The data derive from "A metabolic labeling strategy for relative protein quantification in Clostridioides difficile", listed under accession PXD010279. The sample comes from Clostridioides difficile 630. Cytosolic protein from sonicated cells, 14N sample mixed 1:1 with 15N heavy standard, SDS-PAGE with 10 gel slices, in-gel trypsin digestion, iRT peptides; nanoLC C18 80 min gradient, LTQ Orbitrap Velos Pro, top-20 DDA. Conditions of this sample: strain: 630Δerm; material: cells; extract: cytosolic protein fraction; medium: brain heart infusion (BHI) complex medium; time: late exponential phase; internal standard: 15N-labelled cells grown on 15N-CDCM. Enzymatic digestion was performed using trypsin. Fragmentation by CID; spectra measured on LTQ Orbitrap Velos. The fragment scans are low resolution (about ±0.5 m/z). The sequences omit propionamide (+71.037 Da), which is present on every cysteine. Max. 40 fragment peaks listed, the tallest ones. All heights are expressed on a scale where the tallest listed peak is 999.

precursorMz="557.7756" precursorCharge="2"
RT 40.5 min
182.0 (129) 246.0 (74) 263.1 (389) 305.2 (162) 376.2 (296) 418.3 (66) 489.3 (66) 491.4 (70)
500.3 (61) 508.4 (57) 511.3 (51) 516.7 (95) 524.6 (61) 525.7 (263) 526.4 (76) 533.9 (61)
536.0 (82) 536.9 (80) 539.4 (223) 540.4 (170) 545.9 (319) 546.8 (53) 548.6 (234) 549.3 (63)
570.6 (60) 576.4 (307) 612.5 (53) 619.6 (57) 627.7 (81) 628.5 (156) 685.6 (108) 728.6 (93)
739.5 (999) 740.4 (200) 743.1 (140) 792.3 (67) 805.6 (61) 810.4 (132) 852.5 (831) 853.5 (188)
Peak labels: y3 305.2, y4 418.3, y5 489.3, y6 576.4, y7 739.5, y8 852.5, y9 2+ 500.3, b2 263.1, b3 376.2, b4 539.4, b7 810.4, y9-H2O 2+ 491.4, b7-H2O 792.3, a4 511.3, y7 13C 740.4, y8 13C 853.5
Candidate sequences: {"DM(ox)IYSAISAK": 0.99}
Chemical formula: C48H79N11O17S
Monoisotopic mass: 1113.5376 Da
Precursor mass error: -0.9 ppm
Matched intensity: 61%
From protein: UDP-N-acetylmuramoyl-tripeptide--D-alanyl-D-alanine ligase (murF, Q182Y9)
Location: 123-132
Organism: Clostridioides difficile
Neutral mass: 1113.537 Da
Order taken from the database: S8-K10